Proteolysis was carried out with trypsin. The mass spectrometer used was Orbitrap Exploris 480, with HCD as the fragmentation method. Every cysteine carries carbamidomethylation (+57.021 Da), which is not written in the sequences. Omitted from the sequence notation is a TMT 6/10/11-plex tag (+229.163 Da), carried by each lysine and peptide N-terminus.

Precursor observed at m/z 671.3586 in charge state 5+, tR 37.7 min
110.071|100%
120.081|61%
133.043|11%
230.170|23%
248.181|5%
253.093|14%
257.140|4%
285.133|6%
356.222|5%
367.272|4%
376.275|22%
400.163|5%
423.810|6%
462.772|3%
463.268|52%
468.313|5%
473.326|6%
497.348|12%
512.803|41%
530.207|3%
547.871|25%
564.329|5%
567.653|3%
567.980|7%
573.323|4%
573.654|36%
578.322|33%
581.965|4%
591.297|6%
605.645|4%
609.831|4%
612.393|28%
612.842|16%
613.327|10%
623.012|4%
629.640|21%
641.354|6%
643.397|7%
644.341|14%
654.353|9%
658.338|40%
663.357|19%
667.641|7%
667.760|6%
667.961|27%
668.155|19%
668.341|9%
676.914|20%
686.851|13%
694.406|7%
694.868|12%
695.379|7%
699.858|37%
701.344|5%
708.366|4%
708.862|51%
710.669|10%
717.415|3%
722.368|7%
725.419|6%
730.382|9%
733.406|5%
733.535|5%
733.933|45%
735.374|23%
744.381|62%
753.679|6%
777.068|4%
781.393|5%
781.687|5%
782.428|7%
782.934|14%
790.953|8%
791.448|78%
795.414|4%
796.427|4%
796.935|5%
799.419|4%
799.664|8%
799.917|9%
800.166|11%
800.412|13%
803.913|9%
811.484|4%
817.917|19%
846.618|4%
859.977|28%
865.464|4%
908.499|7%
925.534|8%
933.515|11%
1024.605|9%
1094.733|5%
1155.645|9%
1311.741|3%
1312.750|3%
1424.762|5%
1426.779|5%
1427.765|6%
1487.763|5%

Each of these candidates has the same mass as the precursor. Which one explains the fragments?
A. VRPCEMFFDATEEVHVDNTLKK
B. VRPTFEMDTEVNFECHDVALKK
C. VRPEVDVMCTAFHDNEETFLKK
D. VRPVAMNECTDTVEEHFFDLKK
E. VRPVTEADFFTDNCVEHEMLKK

C. b and y ions matched in the spectrum: 5 for A, 5 for B, 32 for C, 5 for D and 5 for E.

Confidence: near certain
Identified fragments: H immonium (110.071); F immonium (120.081); C(cam) immonium (133.043); cleaved tag (230.170); int(HD) (253.093); int(FH-28) (257.140); int(FH) (285.133); b4^2 (356.222); y2^2 (367.272); y1 (376.275); int(FHD) (400.163); y3^2 (423.810); b6^2 (463.268); b2-17 (468.313); y4^2 (497.348); b7^2 (512.803); y5^2 (547.871); y10^3 (573.654); b8^2 (578.322); b13^3 (591.297); y6^2 (612.393); b14^3 (629.640); b9^2 (658.338); precursor-18^5 (667.760); y7^2 (676.914); b4-17 (694.406); b10-18^2 (699.858); b10^2 (708.862); b16^3 (710.669); y8-17^2 (725.419); y2 (733.535); y8^2 (733.933); b11-18^2 (735.374); b11^2 (744.381); b17^3 (753.679); y15^3 (777.068); y9-17^2 (782.934); y9^2 (791.448); b12^2 (817.917); y3 (846.618); y10^2 (859.977); b6-17 (908.499); b6 (925.534); y11^2 (933.515); b7 (1024.605); y5 (1094.733); b8 (1155.645); b11 (1487.763)